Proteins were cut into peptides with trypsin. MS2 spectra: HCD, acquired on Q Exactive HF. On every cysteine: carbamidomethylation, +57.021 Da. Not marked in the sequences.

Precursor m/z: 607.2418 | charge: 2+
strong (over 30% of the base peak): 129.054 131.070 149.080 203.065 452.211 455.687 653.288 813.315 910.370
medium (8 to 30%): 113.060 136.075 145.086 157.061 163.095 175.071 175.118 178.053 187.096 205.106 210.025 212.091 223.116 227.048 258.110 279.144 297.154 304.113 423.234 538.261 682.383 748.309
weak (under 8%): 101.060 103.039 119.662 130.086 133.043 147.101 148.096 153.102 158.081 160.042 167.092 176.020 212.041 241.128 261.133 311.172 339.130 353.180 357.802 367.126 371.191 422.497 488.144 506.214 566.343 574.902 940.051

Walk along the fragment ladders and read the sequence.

Precursor at m/z 607.2418 and 2+, hence neutral mass 1212.469 Da.

y ladder (C-terminus first), start = water + proton (19.018):
y1 175.118: +156.100 = R
y3 423.234: +248.116 = possibly F + T
y4 538.261: +115.027 = D
y5 653.288: +115.027 = D
y6 813.315: +160.027 = C(+57.02)
y7 910.370: +97.055 = P
Step from the final y ion to the whole peptide (MH+): 303.11 = residues left unassigned

b ladder, starting at 1.007 for a proton, read from the N-terminus:
b2 203.065: +202.058 = possibly A + M, or D + S
b3 304.113: +101.048 = T

Result: [202.058 Da]TPCDD[248.116 Da]R, incomplete where a mass is shown.

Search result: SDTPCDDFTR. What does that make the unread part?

SD accounts for the 202.058 gap (calc. 202.059).
FT accounts for the 248.116 gap (calc. 248.116).
Total: 1212.472 Da calculated, 1212.469 Da from the precursor.

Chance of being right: 0.99
Fragment assignments:
m/z 175.118: y(1) +R
m/z 423.234: y(3) +FT
m/z 538.261: y(4) +D
m/z 653.288: y(5) +D
m/z 813.315: y(6) +C
m/z 910.370: y(7) +P
m/z 455.687: y(7)^2
m/z 506.214: y(8)^2 +T
m/z 203.065: b(2) +SD
m/z 304.113: b(3) +T
m/z 175.071: a(2)
m/z 488.144: int PCDD
m/z 133.043: imm. C(cam)